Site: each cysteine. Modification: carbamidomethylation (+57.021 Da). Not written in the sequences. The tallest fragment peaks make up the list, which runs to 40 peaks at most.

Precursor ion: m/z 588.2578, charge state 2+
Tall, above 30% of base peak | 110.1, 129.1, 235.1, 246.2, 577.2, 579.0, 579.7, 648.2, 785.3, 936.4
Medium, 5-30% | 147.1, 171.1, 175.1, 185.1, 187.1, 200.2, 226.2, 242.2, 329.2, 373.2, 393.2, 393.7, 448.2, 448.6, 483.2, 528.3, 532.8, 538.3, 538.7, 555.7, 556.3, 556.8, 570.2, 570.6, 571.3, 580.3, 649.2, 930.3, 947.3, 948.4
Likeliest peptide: DFQHASEDAR, high
Modifications: none
Error: +0.6 ppm
Cleavages seen: 5 of 9
Precursor neutral mass: 1174.501 Da
Cleavage: one end was not made by the enzyme
Residues whose order the peaks leave open: D1-Q3, S6-D8
Ions assigned: {"110.1": "imm(H)", "175.1": "y1", "235.1": "a2", "246.2": "y2", "373.2": "b3-H2O", "393.2": "y7²⁺", "528.3": "b4", "577.2": "y5", "579.0": "parent-H2O²⁺", "648.2": "y6", "649.2": "y6 isotope", "785.3": "y7", "930.3": "b8"}

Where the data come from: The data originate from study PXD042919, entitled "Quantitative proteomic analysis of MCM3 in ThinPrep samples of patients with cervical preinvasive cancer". Derived from Homo sapiens. Conditions of this sample: material: cervical cytology cells (ThinPrep liquid-based sample); method: Orbitrap Fusion Lumos, DDA. Cleaved with trypsin. Low-resolution MS/MS; allow 0.5 m/z on fragment masses.